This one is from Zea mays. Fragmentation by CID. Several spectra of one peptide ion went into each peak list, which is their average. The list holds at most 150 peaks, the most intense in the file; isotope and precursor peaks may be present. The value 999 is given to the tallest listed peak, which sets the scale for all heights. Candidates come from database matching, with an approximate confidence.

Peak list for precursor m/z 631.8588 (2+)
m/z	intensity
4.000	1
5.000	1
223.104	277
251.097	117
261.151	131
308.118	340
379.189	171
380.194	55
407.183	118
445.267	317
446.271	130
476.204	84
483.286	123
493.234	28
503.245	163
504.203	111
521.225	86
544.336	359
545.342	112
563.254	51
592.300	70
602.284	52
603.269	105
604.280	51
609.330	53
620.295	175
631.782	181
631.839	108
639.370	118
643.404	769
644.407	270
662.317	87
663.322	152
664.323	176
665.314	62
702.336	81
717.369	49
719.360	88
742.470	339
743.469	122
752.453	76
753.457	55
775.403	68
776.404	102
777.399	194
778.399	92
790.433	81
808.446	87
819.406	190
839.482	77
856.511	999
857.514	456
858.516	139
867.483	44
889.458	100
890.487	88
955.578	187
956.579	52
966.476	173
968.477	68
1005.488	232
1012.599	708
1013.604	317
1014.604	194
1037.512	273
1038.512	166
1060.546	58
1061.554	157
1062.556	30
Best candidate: SYGVNVVVAINK
Conf.: confident, 99%
Chemical formula: C57H95N15O17; Calculated monoisotopic mass: 1261.7030 Da; Share of listed intensity explained: 69%
Peak identities: 223.104 is a2, 251.097 is b2, 261.151 is y2, 308.118 is b3, 379.189 is a4, 380.194 is a4 isotope, 407.183 is b4, 445.267 is y4, 446.271 is y4 isotope, 493.234 is a5, 504.203 is b5-17, 521.225 is b5, 544.336 is y5, 545.342 is y5 isotope, 592.300 is a6, 602.284 is b6-18, 603.269 is b6-17, 604.280 is b6-17 isotope, 620.295 is b6, 631.839 is precursor(2+), 643.404 is y6, 644.407 is y6 isotope, 702.336 is b7-17, 719.360 is b7, 742.470 is y7, 743.469 is y7 isotope, 839.482 is y8-17, 856.511 is y8, 857.514 is y8 isotope, 858.516 is y8 2nd isotope, 889.458 is b9, 955.578 is y9, 956.579 is y9 isotope, 1012.599 is y10, 1013.604 is y10 isotope, 1014.604 is y10 2nd isotope